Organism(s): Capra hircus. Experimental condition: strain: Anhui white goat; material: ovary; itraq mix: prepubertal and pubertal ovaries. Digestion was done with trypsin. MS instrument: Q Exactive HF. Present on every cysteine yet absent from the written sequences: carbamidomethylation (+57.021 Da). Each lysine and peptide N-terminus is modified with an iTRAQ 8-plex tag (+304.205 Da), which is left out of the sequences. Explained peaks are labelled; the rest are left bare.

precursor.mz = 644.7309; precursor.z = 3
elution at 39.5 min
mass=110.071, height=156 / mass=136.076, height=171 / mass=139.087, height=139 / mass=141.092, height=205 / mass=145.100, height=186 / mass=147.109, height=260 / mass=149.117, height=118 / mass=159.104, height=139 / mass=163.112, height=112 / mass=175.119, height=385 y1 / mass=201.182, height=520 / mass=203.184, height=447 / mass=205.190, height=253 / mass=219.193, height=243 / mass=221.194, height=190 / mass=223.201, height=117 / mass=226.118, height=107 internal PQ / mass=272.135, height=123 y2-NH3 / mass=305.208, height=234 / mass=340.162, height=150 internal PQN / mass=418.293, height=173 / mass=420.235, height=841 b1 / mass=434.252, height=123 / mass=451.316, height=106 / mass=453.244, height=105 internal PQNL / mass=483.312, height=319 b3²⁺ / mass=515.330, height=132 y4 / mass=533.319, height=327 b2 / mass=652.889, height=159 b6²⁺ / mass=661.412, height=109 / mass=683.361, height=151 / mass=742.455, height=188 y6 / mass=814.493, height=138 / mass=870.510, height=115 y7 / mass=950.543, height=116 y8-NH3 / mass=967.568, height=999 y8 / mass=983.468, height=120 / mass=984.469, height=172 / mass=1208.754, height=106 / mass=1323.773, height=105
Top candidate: DLKPQNLLINR
ID confidence: secure
Lower-ranked matches: nothing close
Elemental formula: C72[13C]14H150N24[15N]2O23 | Bond coverage: 8 of 10 | Neutral mass: 1931.171 Da | Stretches of unproven order: L8-N10